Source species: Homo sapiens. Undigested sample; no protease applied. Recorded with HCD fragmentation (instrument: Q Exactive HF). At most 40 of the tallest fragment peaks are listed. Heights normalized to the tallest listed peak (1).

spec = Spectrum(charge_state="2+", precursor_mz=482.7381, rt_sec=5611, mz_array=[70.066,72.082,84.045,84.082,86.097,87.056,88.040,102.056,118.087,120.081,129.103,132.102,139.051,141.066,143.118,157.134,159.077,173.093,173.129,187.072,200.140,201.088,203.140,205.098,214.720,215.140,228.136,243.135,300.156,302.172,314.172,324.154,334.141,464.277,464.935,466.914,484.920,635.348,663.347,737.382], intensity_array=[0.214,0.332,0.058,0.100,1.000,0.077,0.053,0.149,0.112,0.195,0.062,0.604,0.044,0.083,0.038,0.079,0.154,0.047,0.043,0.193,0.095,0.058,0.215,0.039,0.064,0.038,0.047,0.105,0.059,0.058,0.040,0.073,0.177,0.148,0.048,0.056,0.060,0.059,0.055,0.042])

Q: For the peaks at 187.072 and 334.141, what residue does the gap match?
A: The peaks are 147.069 apart, matching phenylalanine (F) with residue mass 147.068.

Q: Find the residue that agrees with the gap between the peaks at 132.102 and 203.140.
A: The separation is 71.038, consistent with alanine (A) at residue mass 71.037.

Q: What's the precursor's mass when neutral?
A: 963.462 Da, the result of (m/z minus 1.00728) times 2.

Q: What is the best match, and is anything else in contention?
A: GEFGEIEAI
Reliability: strong, 90%
Runners-up: none

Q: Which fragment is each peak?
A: {"84.05": "imm. E-H2O", "86.10": "imm. L/I", "102.06": "imm. E", "120.08": "imm. F", "132.10": "y1", "159.08": "a2", "173.09": "int EA-CO", "187.07": "b2", "201.09": "int EA", "203.14": "y2", "205.10": "int FG", "215.14": "int EI-CO", "243.14": "int EI", "300.16": "int GEI", "314.17": "y3-H2O", "334.14": "b3"}

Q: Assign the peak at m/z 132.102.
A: m/z 132.102 is y1: the last residue (I), charge 1+.

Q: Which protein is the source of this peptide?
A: Heterogeneous nuclear ribonucleoprotein A/B (HNRNPAB, Q99729), residues 175 to 183.

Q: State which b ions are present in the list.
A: b2 and b3.